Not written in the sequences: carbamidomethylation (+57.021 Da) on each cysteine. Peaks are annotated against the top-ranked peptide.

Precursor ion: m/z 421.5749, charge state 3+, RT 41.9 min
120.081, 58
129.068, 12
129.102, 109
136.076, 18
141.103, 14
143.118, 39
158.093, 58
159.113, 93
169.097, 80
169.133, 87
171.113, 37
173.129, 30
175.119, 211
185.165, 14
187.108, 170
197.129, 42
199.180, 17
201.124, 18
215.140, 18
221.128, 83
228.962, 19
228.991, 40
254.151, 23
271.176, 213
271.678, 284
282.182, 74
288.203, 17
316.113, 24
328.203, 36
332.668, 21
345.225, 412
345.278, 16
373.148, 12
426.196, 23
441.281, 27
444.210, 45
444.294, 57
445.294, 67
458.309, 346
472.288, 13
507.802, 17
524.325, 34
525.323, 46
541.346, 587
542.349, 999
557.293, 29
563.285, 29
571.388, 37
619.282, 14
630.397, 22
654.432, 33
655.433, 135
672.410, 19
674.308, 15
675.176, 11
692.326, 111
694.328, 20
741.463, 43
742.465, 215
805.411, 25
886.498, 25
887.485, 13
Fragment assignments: F immonium 120.081, y1-NH3 158.093, y1 175.119, a2 221.128, y2-NH3 271.176, y2 288.203, GEE internal 316.113, y3 345.225, y4-NH3 441.281, KGEE internal 444.210, y4 458.309, y9++ 507.802, b5 563.285, y5 571.388, b6 692.326, b7 805.411, y8 886.498
Suggested sequence: TFKGEEILGLR, probability 99%
Mods: none; Calculated mass: 1261.7030 Da; Mass error: -0.1 ppm; Intensity explained: 32%; Backbone bonds with an ion: 8 of 10; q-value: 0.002; Observed mass: 1261.703 Da; Order not fixed by the main ion series: T1-F2, G4-E5

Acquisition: Recorded for this sample: organism: Metallosphaera javensis and Candidatus Micrarchaeota ARM-1; material: whole cells; treatment: co-culture with symbiont ARM-1. Proteins were digested with trypsin. Note that the data were acquired on Orbitrap Exploris 480 with HCD fragmentation.